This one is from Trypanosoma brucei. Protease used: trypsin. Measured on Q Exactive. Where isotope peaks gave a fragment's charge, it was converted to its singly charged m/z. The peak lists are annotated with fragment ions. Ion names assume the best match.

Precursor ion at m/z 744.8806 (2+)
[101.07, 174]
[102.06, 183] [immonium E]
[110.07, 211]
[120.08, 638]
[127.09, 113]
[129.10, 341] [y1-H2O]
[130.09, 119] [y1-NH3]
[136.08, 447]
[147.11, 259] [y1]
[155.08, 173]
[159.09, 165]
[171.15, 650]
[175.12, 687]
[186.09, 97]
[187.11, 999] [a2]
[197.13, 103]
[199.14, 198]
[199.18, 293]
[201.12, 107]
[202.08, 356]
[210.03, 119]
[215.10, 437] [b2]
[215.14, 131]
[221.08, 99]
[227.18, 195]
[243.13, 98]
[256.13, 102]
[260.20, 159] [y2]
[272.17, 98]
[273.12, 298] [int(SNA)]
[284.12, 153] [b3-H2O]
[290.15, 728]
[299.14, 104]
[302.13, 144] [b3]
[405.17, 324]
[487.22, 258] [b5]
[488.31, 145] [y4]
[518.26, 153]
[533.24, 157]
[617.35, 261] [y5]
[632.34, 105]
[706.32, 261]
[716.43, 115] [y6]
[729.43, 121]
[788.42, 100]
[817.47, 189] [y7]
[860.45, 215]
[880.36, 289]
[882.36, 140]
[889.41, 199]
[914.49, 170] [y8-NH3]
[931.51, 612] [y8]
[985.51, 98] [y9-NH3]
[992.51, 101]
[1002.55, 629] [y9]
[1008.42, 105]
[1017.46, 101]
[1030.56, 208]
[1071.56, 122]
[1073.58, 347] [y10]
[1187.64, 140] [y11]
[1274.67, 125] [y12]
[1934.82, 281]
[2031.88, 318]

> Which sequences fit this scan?
DVSNAANTVEEVLK 0.99

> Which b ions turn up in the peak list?
b2, b3 and b5.

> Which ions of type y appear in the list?
y1, y2, y4, y5, y6, y7, y8, y9, y10, y11 and y12.